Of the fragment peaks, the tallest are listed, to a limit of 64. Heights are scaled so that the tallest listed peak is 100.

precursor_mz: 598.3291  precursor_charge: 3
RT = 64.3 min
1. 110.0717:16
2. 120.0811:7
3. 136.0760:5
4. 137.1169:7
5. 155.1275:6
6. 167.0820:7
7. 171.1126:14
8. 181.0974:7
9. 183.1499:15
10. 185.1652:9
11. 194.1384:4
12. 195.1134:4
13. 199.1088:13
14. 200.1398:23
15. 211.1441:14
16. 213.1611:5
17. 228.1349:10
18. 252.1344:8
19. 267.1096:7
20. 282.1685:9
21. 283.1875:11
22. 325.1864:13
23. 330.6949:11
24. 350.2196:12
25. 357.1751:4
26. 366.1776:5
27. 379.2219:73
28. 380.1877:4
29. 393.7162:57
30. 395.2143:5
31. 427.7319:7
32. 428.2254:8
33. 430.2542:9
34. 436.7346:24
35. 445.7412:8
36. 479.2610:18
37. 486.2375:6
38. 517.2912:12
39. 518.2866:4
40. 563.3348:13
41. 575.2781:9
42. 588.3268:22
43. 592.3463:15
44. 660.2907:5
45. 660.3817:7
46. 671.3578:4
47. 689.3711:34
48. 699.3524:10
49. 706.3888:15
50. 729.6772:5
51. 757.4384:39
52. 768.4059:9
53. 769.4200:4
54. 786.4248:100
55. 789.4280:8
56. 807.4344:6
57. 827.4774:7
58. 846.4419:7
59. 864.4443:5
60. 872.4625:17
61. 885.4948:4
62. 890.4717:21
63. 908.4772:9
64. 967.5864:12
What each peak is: y8 = 786.4248 | y8²⁺ = 393.7162 | y7 = 689.3711 | int(LN-CO) = 200.1398 | y6 = 588.3268 | b8-H2O = 890.4717 | b4 = 479.2610 | immonium H = 110.0717 | b6 = 706.3888 | b5 = 592.3463 | int(PT-CO) = 171.1126 | int(PT) = 199.1088 | b3 = 350.2196 | y5 = 517.2912 | y3 = 283.1875 | int(LN) = 228.1349 | a2 = 185.1652 | b8 = 908.4772 | y4 = 430.2542 | b8-H2O²⁺ = 445.7412 | b7-H2O = 789.4280 | y1-H2O = 137.1169 | immonium F = 120.0811 | int(PT-H2O) = 181.0974 | int(HE) = 267.1096 | b7 = 807.4344 | y1 = 155.1275 | b2 = 213.1611 | int(VHE) = 366.1776 | b7-H2O²⁺ = 395.2143 | y7-H2O = 671.3578 | y2-H2O = 194.1384 | int(ELN) = 357.1751 | y9 = 885.4948
ID: IVHELNTTVPTASFAGK(+8.01)
Match confidence: 99%
Modifications: a heavy SILAC label on K17; Calculated monoisotopic mass: 1791.9610 Da; Explained intensity: 58%; Protein: Protein MIX23 (MIX23, Q4VC31); Measured neutral mass: 1791.965 Da; Residues whose order the peaks leave open: I1-V2, A15-G16

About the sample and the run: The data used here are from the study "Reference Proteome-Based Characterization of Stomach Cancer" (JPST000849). Species sampled: Homo sapiens. Quantitative proteomic characterization of stomach (gastric) cancer cell lines using a SILAC-labelled reference proteome as an internal standard. Several gastric cancer cell lines (SNU-1, SNU-5, SNU-16, MKN-45, MKN-74) were analysed with replicates and peptide fractionation. Sample details: strain: SNU-1; material: cells; health: stomach cancer; fraction: fraction 7. Proteins were proteolysed with trypsin. How were the spectra acquired? On Q Exactive, using HCD.